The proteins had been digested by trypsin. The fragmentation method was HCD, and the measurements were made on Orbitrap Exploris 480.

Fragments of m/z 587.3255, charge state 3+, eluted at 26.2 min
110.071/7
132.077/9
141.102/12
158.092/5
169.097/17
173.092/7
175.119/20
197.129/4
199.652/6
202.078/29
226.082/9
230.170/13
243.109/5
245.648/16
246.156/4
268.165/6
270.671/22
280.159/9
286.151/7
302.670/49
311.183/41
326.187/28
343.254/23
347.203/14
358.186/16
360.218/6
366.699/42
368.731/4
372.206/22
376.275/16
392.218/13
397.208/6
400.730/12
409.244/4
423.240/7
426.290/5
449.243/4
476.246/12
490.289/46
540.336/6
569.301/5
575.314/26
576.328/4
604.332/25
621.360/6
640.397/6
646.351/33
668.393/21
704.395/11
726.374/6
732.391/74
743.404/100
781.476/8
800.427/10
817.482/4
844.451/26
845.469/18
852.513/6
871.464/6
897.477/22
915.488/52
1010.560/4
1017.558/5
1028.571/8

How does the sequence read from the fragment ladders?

From precursor m/z 587.3255 and charge 3+, the neutral mass comes to 1758.955 Da.

y ladder, read from the C-terminal end, beginning with water plus a proton (19.018):
y1 175.119: +156.101 = R
y2 246.156: +71.037 = A
y3 347.203: +101.047 = T
y4 476.246: +129.043 = E
y5 575.314: +99.068 = V
y6 646.351: +71.037 = A
y7 743.404: +97.053 = P
y8 844.451: +101.047 = T
y9 915.488: +71.037 = A
y10 1028.571: +113.083 = L/I
End of the y ladder to MH+: 731.39 = an unread stretch

The b series goes from the N-terminus, and its starting value is a proton (1.007):
b1 343.254: +342.247 = L/I with the terminal +229.16
b2 490.289: +147.035 = M(+15.99)
b3 604.332: +114.043 = N
b4 732.391: +128.059 = Q
b5 845.469: +113.078 = L/I
b7 1017.558: +172.089 = a gap consistent with A + T

Match: [TMT6plex]-LM[Oxidation]NQIATPAVETAR, calculated mass 1758.950 Da. Caveat: nothing in these steps tells L from I.

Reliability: very high, 99%
What each peak is:
743.404: y7
732.391: b4
915.488: y9
490.289: b2
646.351: y6
575.314: y5
844.451: y8
604.332: b3
343.254: b1
897.477: y9-H2O
372.206: y7^2+
668.393: b4-CH4SO
175.119: y1
845.469: b5
169.097: internal PA
347.203: y3
230.170: whole tag
141.102: internal PA-CO
476.246: y4
704.395: a4
781.476: b5-CH4SO
1028.571: y10
173.092: internal AT
852.513: b6-CH4SO
268.165: internal PAV
726.374: y7-NH3
397.208: internal PAVE
540.336: b3-CH4SO
243.109: internal NQ
1017.558: b7
158.092: y1-NH3
426.290: b2-CH4SO
246.156: y2
817.482: a5
1010.560: y10-H2O
449.243: y9-H2O^2+